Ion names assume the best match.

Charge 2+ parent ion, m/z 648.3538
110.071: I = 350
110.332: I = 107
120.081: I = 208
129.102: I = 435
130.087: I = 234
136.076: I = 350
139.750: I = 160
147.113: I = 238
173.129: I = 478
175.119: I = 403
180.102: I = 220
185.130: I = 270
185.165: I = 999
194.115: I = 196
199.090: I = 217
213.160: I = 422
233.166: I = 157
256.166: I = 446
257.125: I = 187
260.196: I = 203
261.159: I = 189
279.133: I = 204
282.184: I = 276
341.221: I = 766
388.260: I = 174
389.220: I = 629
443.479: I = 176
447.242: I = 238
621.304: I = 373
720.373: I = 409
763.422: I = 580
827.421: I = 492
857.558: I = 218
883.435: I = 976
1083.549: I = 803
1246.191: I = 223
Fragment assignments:
  110.071 imm. H
  129.102 y1-H2O
  130.087 y1-NH3
  136.076 imm. Y
  147.113 y1
  185.165 a2
  213.160 b2
  282.184 b3-H2O
  447.242 y3
  621.304 y5
  720.373 y6
  883.435 y7
  1083.549 y9
Peptide matches:
#1 LVSIYVSSHYK (0.99)
Modifications: none | Molecular formula: C61H94N14O17 | Monoisotopic mass: 1294.6921 Da | Error: +0.7 ppm | Share of listed intensity explained: 47% | Cleavages seen: 6 of 10 | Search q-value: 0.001 | Taxon: Drosophila melanogaster | Residues the ladder does not order: L1-V2, S3-I4, H9-Y10

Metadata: Organism: Drosophila melanogaster. The study asks how the ER protein Gore-tex/Osiris23 (Gox) drives nanopore formation in Drosophila olfactory hair cuticle through ER-phagy and endocytosis. Affinity purification mass spectrometry of tagged Gox expressed in S2 cells was used to find interacting proteins, and a PTM analysis mapped Gox ubiquitination sites. Sample details: strain: Schneider 2 (S2) cells; material: cultured cells; medium: Sf-900II serum-free medium. Proteins were cut into peptides with trypsin.